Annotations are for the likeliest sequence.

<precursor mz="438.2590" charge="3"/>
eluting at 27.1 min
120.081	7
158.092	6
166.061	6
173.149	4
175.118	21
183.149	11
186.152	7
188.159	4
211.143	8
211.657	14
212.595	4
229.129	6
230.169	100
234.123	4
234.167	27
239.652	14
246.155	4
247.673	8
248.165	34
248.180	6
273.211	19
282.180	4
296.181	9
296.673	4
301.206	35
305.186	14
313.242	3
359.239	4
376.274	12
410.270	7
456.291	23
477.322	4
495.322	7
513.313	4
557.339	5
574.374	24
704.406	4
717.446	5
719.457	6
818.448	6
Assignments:
mz,ion
230.169,whole tag
248.165,b2++
456.291,y4
175.118,y1
239.652,b2-NH3++
305.186,b3++
296.181,b3-H2O++
120.081,Imm-F
495.322,b2
158.092,y1-NH3
818.448,y7
229.129,y2-NH3
557.339,y5
296.673,b3-NH3++
704.406,y6
282.180,internal PLA
246.155,y2
359.239,y3
Matches:
#1 (tmt)-KHNFTPLAR, leaning
#2 K(tmt)HNFTPLAR, doubtful
Protein match: 3-ketoacyl-CoA thiolase, mitochondrial (Acaa2, Q8BWT1) | Position in protein: 270-278 | Species: Mus musculus

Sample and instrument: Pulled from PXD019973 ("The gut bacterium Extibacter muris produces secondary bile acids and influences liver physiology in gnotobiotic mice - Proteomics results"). The biological material was derived from Mus musculus. The sample: material: liver. The peptides result from digestion with trypsin. Instrument: Q Exactive HF.